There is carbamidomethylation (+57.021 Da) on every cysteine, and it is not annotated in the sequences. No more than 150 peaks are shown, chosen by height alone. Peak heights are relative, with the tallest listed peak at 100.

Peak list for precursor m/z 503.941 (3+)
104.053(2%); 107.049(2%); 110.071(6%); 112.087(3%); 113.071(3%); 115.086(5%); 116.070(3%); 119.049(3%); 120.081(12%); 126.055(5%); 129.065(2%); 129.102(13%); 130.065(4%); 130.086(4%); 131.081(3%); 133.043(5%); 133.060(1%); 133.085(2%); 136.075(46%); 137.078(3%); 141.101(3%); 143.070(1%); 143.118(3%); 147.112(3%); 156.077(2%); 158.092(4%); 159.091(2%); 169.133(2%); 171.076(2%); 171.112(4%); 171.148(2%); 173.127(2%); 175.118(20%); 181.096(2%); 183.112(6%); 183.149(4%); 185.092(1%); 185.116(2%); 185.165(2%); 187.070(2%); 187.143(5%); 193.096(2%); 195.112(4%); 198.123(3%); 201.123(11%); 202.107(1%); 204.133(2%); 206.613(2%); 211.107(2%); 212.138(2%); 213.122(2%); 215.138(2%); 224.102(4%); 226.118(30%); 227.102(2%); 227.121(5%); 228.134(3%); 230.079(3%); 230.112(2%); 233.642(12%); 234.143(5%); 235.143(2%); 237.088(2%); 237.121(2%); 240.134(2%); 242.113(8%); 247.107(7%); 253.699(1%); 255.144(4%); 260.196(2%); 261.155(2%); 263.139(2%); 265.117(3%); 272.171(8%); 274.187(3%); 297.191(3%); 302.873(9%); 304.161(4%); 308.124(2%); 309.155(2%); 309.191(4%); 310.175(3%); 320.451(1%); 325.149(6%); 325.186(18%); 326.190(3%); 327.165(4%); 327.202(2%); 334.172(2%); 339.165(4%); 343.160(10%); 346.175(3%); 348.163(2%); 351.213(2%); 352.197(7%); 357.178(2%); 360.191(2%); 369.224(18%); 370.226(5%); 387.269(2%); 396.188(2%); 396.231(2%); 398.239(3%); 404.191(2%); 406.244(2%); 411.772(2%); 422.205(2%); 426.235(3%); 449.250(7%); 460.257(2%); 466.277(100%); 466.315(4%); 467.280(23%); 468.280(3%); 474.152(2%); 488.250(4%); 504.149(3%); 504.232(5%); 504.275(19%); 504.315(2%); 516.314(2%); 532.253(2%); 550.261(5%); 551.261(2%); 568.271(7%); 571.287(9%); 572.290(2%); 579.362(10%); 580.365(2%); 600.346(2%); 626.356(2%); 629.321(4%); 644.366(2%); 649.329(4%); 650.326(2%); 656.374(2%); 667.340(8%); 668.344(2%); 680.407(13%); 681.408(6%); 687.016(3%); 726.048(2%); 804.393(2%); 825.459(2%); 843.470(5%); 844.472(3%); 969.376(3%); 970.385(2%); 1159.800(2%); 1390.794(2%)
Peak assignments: y1 +R 175.12, y2 +P 272.17, y3 +P 369.22, y3++ 185.12, y4 +P 466.28, y4++ 233.64, y5 +I 579.36, y6 +T 680.41, y7 +Y 843.47, b2 +[Acetyl]-AQ 242.11, b3 +T 343.16, b5 +PQ 568.27, b6 +V 667.34, y1-NH3 158.09, y2-NH3 255.14, y3-H2O 351.21, y3-NH3 352.20, y4-NH3 449.25, y7-H2O 825.46, b2-H2O 224.10, b3-H2O 325.15, b4-H2O 422.21, b5-H2O 550.26, b6-H2O 649.33, internal TI-CO 187.14, internal PP 195.11, internal PQ-CO 198.12, internal TI 215.14, internal PQ 226.12, internal QV 228.13, internal QT 230.11, internal VY-CO 235.14, internal YT-CO 237.12, internal YT-H2O 247.11, internal VY 263.14, internal YT 265.12, internal QTP-H2O 309.16, internal PQV 325.19, internal QTP 327.17, internal TPQV 426.24, internal PQVY 488.25, imm(R-NH3) 112.09, imm(Y) 136.08, imm(Y) isotope 137.08, internal PQ isotope 227.12, y4++ isotope 234.14, internal PQV isotope 326.19, y3 isotope 370.23, y4 isotope 467.28, y4 2nd isotope 468.28, b5-H2O isotope 551.26, y5 isotope 580.37, b6 isotope 668.34, y6 isotope 681.41, y7 isotope 844.47
Best match: [Acetyl]-AQTPQVYTIPPPR (prob. 0.85)
PTMs: acetylation on the N-terminus | Monoisotopic mass: 1508.7987 Da | Intensity explained: 62% | Bonds covered: 10 of 12 | Neutral mass: 1508.801 Da

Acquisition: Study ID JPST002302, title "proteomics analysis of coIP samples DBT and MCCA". The biological source of the sample is Mus musculus. Conditions of this sample: genotype: wild type; treatment: IgG control pull-down. The digest was prepared with trypsin. Data were collected with HCD fragmentation on Q Exactive.